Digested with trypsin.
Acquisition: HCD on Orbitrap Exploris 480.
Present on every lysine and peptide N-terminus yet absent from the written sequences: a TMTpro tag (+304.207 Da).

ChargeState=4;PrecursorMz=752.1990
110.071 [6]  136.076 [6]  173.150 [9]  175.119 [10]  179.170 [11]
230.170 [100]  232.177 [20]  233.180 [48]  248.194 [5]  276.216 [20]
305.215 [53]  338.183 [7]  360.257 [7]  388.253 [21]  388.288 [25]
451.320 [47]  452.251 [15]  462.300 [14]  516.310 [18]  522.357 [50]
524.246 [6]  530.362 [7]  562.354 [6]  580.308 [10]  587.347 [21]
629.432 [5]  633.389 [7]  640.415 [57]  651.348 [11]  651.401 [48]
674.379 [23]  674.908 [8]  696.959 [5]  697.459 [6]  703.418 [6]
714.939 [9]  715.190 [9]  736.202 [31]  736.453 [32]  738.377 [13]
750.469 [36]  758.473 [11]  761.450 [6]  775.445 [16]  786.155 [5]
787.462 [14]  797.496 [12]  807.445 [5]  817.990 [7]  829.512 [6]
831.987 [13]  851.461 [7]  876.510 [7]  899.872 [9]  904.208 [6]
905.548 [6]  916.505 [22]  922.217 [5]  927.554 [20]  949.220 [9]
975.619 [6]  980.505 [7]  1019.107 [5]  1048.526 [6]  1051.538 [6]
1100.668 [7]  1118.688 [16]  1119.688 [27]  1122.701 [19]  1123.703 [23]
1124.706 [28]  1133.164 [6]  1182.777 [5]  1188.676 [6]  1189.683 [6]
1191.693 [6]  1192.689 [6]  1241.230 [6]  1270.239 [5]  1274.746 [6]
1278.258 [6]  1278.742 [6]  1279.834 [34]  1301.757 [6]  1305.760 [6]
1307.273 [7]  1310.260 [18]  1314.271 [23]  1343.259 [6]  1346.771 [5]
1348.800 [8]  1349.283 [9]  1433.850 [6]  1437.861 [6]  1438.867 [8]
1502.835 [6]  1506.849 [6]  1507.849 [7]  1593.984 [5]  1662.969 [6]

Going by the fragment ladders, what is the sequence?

The precursor's neutral mass is 3004.767 Da, given m/z 752.1990 and charge 4+.

y fragments, read from the C-terminus, starting with one water and one proton (19.018):
y1 451.320: +432.302 = K(+304.21)
y2 522.357: +71.037 = A
y3 651.401: +129.044 = E
y4 750.469: +99.068 = V
y5 1182.777: +432.308 = K(+304.21)
y6 1279.834: +97.057 = P
y ion 1593.984: +314.150 = a gap, perhaps Q + W
Last y ion to whole peptide (MH+): 1411.79 = a gap of unknown composition

b series read N-terminus first; origin at a proton (1.007):
b1 452.251: +451.244 = M(+15.99) with the terminal +304.21
b2 580.308: +128.057 = Q
b3 651.348: +71.040 = A
b4 738.377: +87.029 = S
b5 851.461: +113.084 = L/I
b6 980.505: +129.044 = E

Across the two ladders, b 980.505 to the complement of y 1593.984: 432.29 = K(+304.21)

These steps get as far as M(+15.99)QASLEK[gap 314.150]PKVEAK, leaving the gaps open. Leu and Ile weigh the same, so both are written L.

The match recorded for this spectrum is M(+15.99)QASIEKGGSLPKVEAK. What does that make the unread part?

314.150: GGSL, 314.159 by calculation
The whole peptide comes to 3004.774 Da, against 3004.767 measured.

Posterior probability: 99%
Peak labels:
451.32	y1
522.36	y2
651.40	y3
750.47	y4
1182.78	y5
1279.83	y6
640.42	y6++
696.96	y7++
1593.98	y10
797.50	y10++
452.25	b1
580.31	b2
651.35	b3
738.38	b4
851.46	b5
980.51	b6
807.45	b10++
633.39	y3-H2O
516.31	b2-CH4SO
587.35	b3-CH4SO
674.38	b4-CH4SO
787.46	b5-CH4SO
916.51	b6-CH4SO
1662.97	b11-CH4SO
736.20	p-CH4SO++++
629.43	internal PKV
758.47	internal PKVE
829.51	internal PKVEA
305.22	tag ion
697.46	y7++ M+1
736.45	p-CH4SO++++ M+1